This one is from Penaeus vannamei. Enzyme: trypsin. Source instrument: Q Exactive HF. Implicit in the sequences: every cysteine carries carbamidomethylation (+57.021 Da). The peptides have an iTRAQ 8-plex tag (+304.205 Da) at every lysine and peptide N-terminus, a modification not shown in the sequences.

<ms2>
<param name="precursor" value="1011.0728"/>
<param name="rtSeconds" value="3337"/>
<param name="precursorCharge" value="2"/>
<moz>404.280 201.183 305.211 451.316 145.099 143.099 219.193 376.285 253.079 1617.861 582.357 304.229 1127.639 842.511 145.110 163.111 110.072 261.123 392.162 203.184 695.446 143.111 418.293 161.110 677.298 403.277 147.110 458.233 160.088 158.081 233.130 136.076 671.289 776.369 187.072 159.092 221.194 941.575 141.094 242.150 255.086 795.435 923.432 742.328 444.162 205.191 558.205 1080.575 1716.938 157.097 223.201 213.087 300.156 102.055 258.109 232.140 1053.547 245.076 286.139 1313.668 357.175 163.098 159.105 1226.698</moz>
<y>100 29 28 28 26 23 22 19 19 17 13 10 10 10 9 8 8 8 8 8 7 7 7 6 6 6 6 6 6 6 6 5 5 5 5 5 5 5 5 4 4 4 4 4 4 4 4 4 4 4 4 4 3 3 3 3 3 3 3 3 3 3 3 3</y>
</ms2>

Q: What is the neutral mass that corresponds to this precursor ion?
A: Subtract 1.00728 from the m/z and multiply the result by 2: 2020.131 Da.

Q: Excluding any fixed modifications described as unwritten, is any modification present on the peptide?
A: Modifications to report: none.

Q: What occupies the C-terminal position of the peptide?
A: The residue is lysine (K).

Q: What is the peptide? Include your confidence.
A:
- VPYMVGEVFIMK (confidence 99%)

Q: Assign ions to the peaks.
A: 102.055 = immonium E | 136.076 = immonium Y | 286.139 = internal-VGE | 305.211 = cleaved tag | 376.285 = a1 | 392.162 = internal-PYM | 404.280 = b1 | 451.316 = y1 | 582.357 = y2 | 677.298 = internal-PYMVGE | 695.446 = y3 | 795.435 = b4 | 842.511 = y4 | 941.575 = y5 | 1080.575 = b7 | 1127.639 = y7 | 1226.698 = y8 | 1617.861 = y11

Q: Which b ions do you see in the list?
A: b1, b4 and b7.